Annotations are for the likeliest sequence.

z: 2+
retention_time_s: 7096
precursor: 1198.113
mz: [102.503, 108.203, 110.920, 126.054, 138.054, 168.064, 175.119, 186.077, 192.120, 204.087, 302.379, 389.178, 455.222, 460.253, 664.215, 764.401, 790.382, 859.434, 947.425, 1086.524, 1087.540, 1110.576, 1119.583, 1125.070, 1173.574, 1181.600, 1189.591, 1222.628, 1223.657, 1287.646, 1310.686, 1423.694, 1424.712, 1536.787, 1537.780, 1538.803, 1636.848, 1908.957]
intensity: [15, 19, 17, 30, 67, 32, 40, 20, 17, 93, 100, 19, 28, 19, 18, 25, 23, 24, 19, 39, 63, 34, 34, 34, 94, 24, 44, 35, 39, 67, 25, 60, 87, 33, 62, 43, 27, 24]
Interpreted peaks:
ion	m/z
y1 +R	175.119
y8	1086.524
y9 +S	1173.574
y11 +HL	1423.694
y12 +L	1536.787
b4	389.178
b9	859.434
b12 +LHL	1222.628
p-17(2+)	1189.591
int. PGSVN	455.222
y11 iso1	1424.712
Matches:
  FPGSVNSAVLHLSPYVNYQFR	0.90
Molecular formula: C112H163N29O30; Monoisotopic mass: 2394.2121 Da; Bonds covered: 6 of 20; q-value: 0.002; Neutral mass: 2394.211 Da

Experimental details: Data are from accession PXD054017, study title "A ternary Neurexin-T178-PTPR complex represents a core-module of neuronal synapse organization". The study covers Mus musculus and Rattus norvegicus. Experimental condition: material: brain membrane fraction; treatment: none (input membranes); method: Q Exactive HF-X, HCD top25. Enzyme used for proteolysis: trypsin. Peptides were fragmented with HCD.